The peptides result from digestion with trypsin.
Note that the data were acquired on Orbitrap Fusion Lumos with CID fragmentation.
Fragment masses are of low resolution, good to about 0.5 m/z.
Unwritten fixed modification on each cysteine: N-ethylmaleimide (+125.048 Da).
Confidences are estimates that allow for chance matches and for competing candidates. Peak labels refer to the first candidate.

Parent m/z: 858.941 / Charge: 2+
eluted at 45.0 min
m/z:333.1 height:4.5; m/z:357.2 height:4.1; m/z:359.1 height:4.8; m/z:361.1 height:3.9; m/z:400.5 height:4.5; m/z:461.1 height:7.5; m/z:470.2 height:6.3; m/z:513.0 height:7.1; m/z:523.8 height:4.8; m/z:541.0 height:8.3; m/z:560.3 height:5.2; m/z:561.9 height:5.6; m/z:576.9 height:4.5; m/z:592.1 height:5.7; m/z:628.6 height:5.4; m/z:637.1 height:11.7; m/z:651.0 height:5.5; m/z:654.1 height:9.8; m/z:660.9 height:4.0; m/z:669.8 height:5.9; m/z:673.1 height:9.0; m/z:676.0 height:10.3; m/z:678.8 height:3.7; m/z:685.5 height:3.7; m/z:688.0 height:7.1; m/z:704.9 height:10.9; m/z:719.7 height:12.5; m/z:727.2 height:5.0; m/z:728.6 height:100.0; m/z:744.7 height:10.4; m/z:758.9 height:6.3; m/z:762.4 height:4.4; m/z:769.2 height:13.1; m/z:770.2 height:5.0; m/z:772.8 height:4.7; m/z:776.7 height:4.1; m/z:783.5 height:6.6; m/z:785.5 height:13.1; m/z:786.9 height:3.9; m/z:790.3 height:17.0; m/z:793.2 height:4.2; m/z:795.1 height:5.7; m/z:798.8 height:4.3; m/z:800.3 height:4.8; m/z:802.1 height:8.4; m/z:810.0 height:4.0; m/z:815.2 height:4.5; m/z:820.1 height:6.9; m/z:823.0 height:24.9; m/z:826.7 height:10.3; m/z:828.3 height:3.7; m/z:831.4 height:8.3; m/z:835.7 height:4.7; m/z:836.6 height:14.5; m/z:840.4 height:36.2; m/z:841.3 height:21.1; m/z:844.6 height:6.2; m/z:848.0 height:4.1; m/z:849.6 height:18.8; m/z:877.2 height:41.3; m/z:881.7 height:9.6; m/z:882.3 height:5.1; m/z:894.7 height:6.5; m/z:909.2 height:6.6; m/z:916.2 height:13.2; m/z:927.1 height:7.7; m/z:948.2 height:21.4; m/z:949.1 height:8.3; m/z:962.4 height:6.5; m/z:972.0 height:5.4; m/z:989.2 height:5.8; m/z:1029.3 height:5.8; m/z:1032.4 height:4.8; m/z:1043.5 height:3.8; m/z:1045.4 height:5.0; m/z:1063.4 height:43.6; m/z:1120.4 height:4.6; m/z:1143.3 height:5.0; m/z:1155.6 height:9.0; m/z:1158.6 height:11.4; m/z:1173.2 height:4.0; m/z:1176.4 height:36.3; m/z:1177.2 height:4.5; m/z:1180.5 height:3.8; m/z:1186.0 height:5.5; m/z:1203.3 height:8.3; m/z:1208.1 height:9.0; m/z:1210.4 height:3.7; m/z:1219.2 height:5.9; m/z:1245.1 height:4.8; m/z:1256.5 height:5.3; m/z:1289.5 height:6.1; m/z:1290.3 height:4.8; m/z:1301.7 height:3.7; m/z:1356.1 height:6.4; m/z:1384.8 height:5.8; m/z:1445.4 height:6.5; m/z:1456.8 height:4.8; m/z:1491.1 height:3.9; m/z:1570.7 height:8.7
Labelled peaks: y3 at 333.1; y5 at 461.1; y7 at 676.0; y8 at 790.3; y9 at 877.2; y10 at 948.2; y11 at 1063.4; y12 at 1176.4; y13 at 1289.5; y16^2+ at 802.1; b5 at 541.0; b6 at 654.1; b7 at 769.2; b8 at 840.4; b11 at 1155.6; b12 at 1256.5; b16 at 1570.7; y11-18 at 1045.4; b6-17 at 637.1; precursor-18^2+ at 849.6; b7 13C at 770.2; b8 13C at 841.3; y10 13C at 949.1; y13 13C at 1290.3
Possible peptides:
#1 LANEILDASNNTGASVK: secure
Theoretical neutral mass: 1715.8690 Da | Backbone bonds with an ion: 12 of 16 | Observed mass: 1715.867 Da | Order taken from the database: A2-E4, G13-A14, S15-V16